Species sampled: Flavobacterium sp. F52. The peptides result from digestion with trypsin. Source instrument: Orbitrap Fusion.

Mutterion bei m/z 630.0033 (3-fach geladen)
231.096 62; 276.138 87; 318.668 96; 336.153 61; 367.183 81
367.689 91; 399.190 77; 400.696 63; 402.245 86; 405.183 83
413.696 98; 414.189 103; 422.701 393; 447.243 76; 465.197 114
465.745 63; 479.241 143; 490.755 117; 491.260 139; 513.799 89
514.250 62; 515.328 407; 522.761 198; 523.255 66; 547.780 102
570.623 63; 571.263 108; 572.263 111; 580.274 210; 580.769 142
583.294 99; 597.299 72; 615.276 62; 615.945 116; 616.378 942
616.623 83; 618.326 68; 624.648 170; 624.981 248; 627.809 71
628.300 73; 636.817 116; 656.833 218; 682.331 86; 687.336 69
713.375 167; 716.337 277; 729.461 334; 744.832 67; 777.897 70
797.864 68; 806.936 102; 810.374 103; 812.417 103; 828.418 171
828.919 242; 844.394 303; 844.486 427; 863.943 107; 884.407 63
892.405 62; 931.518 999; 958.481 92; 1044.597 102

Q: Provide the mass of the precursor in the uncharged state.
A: Evaluating 3 × (m/z − 1.00728) gives 1886.988 Da.

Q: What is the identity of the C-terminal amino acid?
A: R (arginine).

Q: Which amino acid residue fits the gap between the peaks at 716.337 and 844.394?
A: Gap of 128.057 observed, consistent with residue mass 128.059 for glutamine (Q).

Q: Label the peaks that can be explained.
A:
- y3, 402.245
- y4, 515.328
- y5, 616.378
- y6, 729.461
- y7, 844.486
- y8, 931.518
- y9, 1044.597
- y14++, 806.936
- b2, 276.138
- b6, 716.337
- b7, 844.394
- b7++, 422.701
- b8++, 479.241
- b9++, 522.761
- b10++, 580.274
- b11++, 636.817
- b12++, 687.336
- y9-H2O++, 513.799
- b7-H2O++, 413.696
- b7-NH3++, 414.189
- b9-NH3++, 514.250
- b11-H2O++, 627.809
- b11-NH3++, 628.300

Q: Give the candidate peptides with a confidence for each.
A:
- M[+15.9949]KPNTQQLSDLTIQVR 0.99

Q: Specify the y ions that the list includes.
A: y3, y4, y5, y6, y7, y8, y9 and y14.